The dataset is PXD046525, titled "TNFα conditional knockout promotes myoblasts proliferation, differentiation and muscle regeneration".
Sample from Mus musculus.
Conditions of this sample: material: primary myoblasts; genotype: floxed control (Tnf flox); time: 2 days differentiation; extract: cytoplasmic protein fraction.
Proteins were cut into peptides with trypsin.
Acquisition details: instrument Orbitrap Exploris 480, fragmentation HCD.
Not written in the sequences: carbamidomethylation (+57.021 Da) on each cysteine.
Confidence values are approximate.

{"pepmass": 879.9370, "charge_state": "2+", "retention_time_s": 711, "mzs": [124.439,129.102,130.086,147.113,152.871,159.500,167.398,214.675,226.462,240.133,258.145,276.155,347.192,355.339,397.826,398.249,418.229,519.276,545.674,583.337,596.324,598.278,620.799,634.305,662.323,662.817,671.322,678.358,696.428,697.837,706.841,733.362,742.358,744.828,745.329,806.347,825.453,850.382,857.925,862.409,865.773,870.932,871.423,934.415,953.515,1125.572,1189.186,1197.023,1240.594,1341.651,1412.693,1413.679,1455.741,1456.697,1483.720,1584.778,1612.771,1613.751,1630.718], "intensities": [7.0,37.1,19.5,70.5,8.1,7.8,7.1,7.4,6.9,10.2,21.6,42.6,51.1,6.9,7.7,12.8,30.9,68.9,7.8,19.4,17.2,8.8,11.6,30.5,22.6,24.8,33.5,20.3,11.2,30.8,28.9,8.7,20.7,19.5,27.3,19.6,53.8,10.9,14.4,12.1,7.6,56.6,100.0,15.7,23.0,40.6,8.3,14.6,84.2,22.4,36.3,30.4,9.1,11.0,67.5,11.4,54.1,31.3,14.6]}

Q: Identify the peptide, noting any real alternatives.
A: RLQGQLEQGDDTAAEK 99%

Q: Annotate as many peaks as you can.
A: 147.113 (y1+), 276.155 (y2+), 347.192 (y3+), 418.229 (y4+), 519.276 (y5+), 634.305 (y6+), 806.347 (y8+), 934.415 (y9+), 745.329 (y14++), 398.249 (b3+), 583.337 (b5+), 696.428 (b6+), 825.453 (b7+), 953.515 (b8+), 1125.572 (b10+), 1240.594 (b11+), 620.799 (b11++), 1341.651 (b12+), 671.322 (b12++), 1412.693 (b13+), 706.841 (b13++), 1483.720 (b14+), 742.358 (b14++), 1612.771 (b15+), 129.102 (y1-H2O+), 130.086 (y1-NH3+), 258.145 (y2-H2O+), 1584.778 (y15-H2O+), 662.323 (b12-H2O++), 662.817 (b12-NH3++), 697.837 (b13-H2O++), 733.362 (b14-H2O++), 870.932 (parent-H2O++), 871.423 (parent-NH3++)